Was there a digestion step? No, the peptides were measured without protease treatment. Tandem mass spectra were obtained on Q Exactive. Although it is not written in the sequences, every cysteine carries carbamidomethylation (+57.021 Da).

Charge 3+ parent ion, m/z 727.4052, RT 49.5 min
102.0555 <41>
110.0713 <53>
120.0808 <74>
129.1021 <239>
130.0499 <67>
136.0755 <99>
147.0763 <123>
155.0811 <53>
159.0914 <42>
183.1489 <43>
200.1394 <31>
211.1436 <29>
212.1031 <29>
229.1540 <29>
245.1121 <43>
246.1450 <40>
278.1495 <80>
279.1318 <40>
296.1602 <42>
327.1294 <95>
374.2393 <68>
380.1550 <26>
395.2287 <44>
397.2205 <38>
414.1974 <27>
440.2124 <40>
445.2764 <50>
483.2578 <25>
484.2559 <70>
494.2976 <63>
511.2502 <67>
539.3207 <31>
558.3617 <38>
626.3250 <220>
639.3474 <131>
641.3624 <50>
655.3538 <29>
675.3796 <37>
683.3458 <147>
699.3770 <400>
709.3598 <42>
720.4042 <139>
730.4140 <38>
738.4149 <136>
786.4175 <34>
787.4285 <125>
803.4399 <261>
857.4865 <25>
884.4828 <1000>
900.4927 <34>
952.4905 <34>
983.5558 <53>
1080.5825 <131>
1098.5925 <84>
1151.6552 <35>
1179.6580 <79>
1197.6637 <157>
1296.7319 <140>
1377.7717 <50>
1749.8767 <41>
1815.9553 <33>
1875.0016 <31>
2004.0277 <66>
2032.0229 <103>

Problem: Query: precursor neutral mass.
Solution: By the relation M = (m/z − 1.00728) × 3, M is 2179.194 Da.

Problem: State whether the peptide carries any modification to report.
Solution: The answer is no.

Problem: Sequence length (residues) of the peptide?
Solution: 21 residues long.

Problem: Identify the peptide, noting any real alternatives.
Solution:
1. KVGINYQPPTVVPGGDLAKVQ (confident, 99%)

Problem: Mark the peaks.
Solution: y1 147.0763, y2 246.1450, y3 374.2393, y4 445.2764, y5 558.3617, y7 730.4140, y8 787.4285, y9 884.4828, y10 983.5558, y14 1377.7717, b6 675.3796, b7 803.4399, b8 900.4927, b10 1098.5925, b11 1197.6637, b12 1296.7319, y1-NH3 130.0499, b2-NH3 211.1436, b7-NH3 786.4175, b10-H2O 1080.5825, b11-H2O 1179.6580, PG internal 155.0811, AK internal 200.1394, PGG internal 212.1031, PPT-H2O internal 278.1495, PPT internal 296.1602, PGGD internal 327.1294, PPTV internal 395.2287, PGGDL internal 440.2124, PPTVV internal 494.2976, PGGDLA internal 511.2502, Imm-Y 136.0755